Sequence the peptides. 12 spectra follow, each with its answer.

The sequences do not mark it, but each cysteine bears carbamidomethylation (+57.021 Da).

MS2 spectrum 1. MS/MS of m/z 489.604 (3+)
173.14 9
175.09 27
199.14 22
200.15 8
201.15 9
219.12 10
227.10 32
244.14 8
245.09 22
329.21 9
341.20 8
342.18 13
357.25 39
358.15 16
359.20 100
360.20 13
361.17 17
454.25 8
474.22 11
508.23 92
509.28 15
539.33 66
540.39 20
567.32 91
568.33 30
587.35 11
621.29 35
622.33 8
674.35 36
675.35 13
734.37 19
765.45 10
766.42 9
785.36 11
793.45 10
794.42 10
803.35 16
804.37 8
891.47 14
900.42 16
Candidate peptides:
  SRIPLPESLDPSR, probability 0.99
Cleavages seen: 10 of 12 | Order not shown by the fragments: S1-R2, P11-S12
Annotation: 175.09 = y1; 227.10 = b2-NH3; 244.14 = b2; 245.09 = y2-NH3; 329.21 = a3; 341.20 = y3-H2O; 342.18 = y3-NH3; 357.25 = b3; 359.20 = y3; 360.20 = y3 isotope; 454.25 = b4; 474.22 = y4; 539.33 = a5; 567.32 = b5; 568.33 = b5 isotope; 587.35 = y5; 674.35 = y6; 675.35 = y6 isotope; 785.36 = y7-H2O; 793.45 = b7; 803.35 = y7; 804.37 = y7 isotope; 900.42 = y8

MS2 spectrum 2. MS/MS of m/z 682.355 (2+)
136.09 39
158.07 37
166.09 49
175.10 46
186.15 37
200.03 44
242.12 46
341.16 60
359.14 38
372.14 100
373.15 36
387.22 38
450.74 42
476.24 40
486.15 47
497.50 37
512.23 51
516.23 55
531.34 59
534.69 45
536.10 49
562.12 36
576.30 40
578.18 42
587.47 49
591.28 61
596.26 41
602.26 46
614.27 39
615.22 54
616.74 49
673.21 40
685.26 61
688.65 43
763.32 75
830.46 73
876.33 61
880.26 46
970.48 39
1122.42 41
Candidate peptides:
  IQVM(ox)IYNNPGAK, probability 0.99
Cleavages seen: 6 of 11 | Order not shown by the fragments: I1-Q2, Y6-N7, P9-K12
Annotation: 136.09 = immonium Y; 242.12 = b2; 341.16 = b3; 372.14 = y4; 373.15 = y4 isotope; 486.15 = y5; 512.23 = y9++; 673.21 = precursor-H2O++; 763.32 = y7; 876.33 = y8; 1122.42 = y10

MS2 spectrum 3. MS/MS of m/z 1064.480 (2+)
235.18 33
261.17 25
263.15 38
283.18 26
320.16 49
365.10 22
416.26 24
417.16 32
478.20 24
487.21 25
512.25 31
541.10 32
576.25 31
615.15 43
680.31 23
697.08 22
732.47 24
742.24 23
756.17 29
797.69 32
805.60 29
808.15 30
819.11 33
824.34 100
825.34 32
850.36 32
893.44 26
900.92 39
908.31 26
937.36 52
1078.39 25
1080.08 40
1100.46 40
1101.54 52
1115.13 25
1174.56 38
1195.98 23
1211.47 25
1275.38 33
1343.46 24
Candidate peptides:
  VYGFFDGNQYLGSSDTETK, probability 0.90
Cleavages seen: 8 of 18 | Order not shown by the fragments: V1-Y2, F4-N8, G12-S13, S14-D15, T16-K19
Annotation: 235.18 = a2; 263.15 = b2; 320.16 = b3; 478.20 = y4; 576.25 = y5-NH3; 615.15 = y11++; 680.31 = y6; 824.34 = y8; 825.34 = y8 isotope; 937.36 = y9; 1100.46 = y10; 1211.47 = y11-NH3; 1343.46 = b12-H2O

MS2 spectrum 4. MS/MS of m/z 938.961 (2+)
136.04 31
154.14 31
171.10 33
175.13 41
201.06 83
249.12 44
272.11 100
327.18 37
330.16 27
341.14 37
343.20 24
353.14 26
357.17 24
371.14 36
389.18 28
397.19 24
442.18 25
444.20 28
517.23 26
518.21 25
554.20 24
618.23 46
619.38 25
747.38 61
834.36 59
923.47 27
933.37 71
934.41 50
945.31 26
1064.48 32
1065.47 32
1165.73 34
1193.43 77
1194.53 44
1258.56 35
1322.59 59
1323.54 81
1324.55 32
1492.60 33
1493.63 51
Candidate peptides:
  AEALGLEEMWETQTIR, probability 0.99
Cleavages seen: 13 of 15 | Order not shown by the fragments: A1-E2, T14-I15
Annotation: 175.13 = y1; 201.06 = b2; 272.11 = b3; 357.17 = a4; 389.18 = y3; 442.18 = b5; 517.23 = y4; 618.23 = y5; 619.38 = y5 isotope; 747.38 = y6; 933.37 = y7; 934.41 = y7 isotope; 1064.48 = y8; 1193.43 = y9; 1194.53 = y9 isotope; 1322.59 = y10; 1492.60 = y12

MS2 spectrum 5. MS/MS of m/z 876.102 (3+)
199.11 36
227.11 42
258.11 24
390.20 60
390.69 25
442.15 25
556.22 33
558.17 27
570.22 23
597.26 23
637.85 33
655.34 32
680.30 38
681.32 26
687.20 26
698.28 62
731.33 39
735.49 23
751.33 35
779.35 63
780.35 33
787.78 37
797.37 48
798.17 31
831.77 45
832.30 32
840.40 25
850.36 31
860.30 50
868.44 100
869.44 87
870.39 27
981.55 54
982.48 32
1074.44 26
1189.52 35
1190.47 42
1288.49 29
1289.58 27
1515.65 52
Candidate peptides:
  VHTSTATVAIMPEVDDVEVEIDQK, probability 0.90
Cleavages seen: 11 of 23 | Order not shown by the fragments: V1-A6, M11-E13, D16-V17, V19-I21, D22-K24
Annotation: 258.11 = y2-NH3; 390.20 = y3; 597.26 = b6; 680.30 = b7-H2O; 698.28 = b7; 731.33 = y6; 779.35 = b8-H2O; 780.35 = b8-H2O isotope; 797.37 = b8; 840.40 = a9; 850.36 = b9-H2O; 860.30 = y7; 868.44 = b9; 981.55 = b10; 982.48 = b10 isotope; 1074.44 = y9; 1189.52 = y10; 1288.49 = y11; 1289.58 = y11 isotope

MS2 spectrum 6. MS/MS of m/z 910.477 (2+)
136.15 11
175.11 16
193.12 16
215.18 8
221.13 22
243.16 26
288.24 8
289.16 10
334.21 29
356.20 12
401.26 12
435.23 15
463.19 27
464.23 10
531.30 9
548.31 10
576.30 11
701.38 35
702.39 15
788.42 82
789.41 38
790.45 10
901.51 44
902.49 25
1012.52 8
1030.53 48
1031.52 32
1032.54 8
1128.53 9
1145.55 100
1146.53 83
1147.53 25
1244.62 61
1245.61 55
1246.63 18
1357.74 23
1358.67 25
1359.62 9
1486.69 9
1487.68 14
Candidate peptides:
  GYIELVDEISGNEILR, probability 0.99
Cleavages seen: 11 of 15 | Order not shown by the fragments: G1-Y2, E8-I9, G11-E13
Annotation: 136.15 = immonium Y; 175.11 = y1; 193.12 = a2; 221.13 = b2; 288.24 = y2; 334.21 = b3; 401.26 = y3; 435.23 = a4; 463.19 = b4; 464.23 = b4 isotope; 548.31 = a5; 576.30 = b5; 701.38 = y6; 702.39 = y6 isotope; 788.42 = y7; 789.41 = y7 isotope; 1012.52 = y9-H2O; 1030.53 = y9; 1031.52 = y9 isotope; 1032.54 = b9; 1128.53 = y10-NH3; 1145.55 = y10; 1146.53 = y10 isotope; 1244.62 = y11; 1245.61 = y11 isotope; 1357.74 = y12; 1486.69 = y13

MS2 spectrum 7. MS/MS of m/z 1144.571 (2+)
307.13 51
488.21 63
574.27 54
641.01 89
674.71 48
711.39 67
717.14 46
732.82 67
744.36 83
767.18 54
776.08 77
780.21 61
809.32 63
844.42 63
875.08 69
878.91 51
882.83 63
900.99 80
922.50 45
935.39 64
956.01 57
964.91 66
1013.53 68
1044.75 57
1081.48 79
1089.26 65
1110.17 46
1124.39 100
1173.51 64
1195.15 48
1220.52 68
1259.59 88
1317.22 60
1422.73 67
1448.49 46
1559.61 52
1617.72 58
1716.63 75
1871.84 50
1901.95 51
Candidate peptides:
  TALDSLAGHYSSYPNRPVPDK, probability 0.98
Cleavages seen: 8 of 20 | Order not shown by the fragments: T1-S5, S11-Y13, P14-N15, R16-K21
Annotation: 488.21 = b5; 711.39 = y6; 809.32 = y14++; 844.42 = y15++; 900.99 = y16++; 922.50 = y8; 1259.59 = y11; 1422.73 = y12; 1559.61 = y13

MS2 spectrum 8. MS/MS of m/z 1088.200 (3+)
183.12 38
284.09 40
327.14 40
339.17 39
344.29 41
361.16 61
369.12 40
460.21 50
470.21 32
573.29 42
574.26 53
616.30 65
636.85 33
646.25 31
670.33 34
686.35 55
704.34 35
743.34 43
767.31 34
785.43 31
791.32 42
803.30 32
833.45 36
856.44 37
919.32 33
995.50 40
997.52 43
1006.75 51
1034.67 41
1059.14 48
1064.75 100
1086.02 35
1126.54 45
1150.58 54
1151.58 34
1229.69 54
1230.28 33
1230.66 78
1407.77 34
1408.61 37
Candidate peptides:
  KPNYIPAAASIYSSETYEQDNSFLIVGER, probability 0.90
Cleavages seen: 9 of 28 | Order not shown by the fragments: K1-I5, P6-I11, Y12-T16, Y17-D20, N21-S22, G27-R29
Annotation: 361.16 = y3; 460.21 = y4; 573.29 = y5; 616.30 = b5; 686.35 = y6; 785.43 = y13++; 833.45 = y7; 995.50 = b10-H2O; 1034.67 = y9; 1126.54 = b11

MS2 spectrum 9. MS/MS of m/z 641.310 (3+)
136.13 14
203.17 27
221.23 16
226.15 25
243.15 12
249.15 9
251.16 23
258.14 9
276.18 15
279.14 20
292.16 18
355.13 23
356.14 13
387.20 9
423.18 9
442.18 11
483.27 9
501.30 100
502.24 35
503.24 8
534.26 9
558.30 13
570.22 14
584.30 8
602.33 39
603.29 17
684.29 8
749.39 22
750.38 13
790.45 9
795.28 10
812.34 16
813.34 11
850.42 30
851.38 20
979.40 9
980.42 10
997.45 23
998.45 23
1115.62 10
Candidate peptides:
  FMYQNQIFTFTPQEK, probability 0.99
Cleavages seen: 11 of 14 | Order not shown by the fragments: F1-M2, P12-Q13, E14-K15
Annotation: 136.13 = immonium Y; 251.16 = a2 or y4++; 258.14 = y2-H2O; 276.18 = y2; 279.14 = b2; 387.20 = y3-NH3; 442.18 = b3; 483.27 = y4-H2O; 501.30 = y4; 502.24 = y4 isotope; 570.22 = b4; 584.30 = y5-H2O; 602.33 = y5; 603.29 = y5 isotope; 684.29 = b5; 749.39 = y6; 750.38 = y6 isotope; 795.28 = b6-NH3; 812.34 = b6; 850.42 = y7; 851.38 = y7 isotope; 997.45 = y8

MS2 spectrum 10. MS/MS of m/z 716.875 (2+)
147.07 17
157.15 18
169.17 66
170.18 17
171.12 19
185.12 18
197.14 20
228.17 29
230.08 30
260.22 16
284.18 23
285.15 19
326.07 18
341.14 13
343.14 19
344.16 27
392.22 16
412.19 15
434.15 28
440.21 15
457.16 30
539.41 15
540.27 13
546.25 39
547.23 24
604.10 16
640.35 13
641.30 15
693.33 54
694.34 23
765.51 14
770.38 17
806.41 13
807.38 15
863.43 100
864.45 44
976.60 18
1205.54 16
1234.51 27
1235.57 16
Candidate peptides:
  INDNIGLFGNDIK, probability 0.99
Cleavages seen: 9 of 12 | Order not shown by the fragments: I1-N2, G9-D11
Annotation: 147.07 = y1; 228.17 = b2; 260.22 = y2; 326.07 = b3-NH3; 343.14 = b3; 440.21 = b4-NH3; 457.16 = b4; 546.25 = y5; 693.33 = y6; 694.34 = y6 isotope; 806.41 = y7; 863.43 = y8; 864.45 = y8 isotope; 976.60 = y9; 1205.54 = y11

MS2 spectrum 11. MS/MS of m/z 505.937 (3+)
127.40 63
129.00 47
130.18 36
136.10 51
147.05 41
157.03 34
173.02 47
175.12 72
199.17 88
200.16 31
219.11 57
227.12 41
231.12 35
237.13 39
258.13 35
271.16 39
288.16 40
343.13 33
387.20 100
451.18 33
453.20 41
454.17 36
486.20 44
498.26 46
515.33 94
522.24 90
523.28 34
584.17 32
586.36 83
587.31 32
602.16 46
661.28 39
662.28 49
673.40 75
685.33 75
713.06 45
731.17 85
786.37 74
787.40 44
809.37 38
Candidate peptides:
  IISSSELTYFVEK, probability 0.99
Cleavages seen: 5 of 12 | Order not shown by the fragments: S3-L7, F10-E12
Annotation: 136.10 = immonium Y; 147.05 = y1; 199.17 = a2; 227.12 = b2; 498.26 = b9++; 522.24 = y4; 523.28 = y4 isotope; 685.33 = y5; 786.37 = y6; 787.40 = y6 isotope

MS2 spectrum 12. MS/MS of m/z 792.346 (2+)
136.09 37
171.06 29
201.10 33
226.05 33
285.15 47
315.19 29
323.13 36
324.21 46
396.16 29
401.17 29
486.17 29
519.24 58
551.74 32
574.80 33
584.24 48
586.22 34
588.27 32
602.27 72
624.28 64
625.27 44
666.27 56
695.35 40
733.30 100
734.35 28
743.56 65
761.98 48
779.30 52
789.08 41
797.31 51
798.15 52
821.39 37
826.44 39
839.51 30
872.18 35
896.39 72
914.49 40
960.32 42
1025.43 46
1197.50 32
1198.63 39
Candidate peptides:
  (pyro)-QVLGNEYMM(ox)ESQR, probability 0.95
Cleavages seen: 6 of 12 | Order not shown by the fragments: Q1-L3, N5-E6, E10-R13
Annotation: 136.09 = immonium Y; 285.15 = y2-H2O; 324.21 = b3; 519.24 = y4; 602.27 = y9++; 624.28 = b6; 666.27 = y5; 797.31 = y6; 960.32 = y7

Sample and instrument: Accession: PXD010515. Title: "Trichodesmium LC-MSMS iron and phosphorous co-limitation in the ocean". Taxon: Trichodesmium erythraeum IMS101. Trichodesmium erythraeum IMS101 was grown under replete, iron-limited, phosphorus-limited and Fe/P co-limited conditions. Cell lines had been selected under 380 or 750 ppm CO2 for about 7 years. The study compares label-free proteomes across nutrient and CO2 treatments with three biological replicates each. Sample details: strain: IMS101. Proteolysis: trypsin. Analysis was carried out on Orbitrap Fusion. Fragment m/z values are accurate only to about 0.5.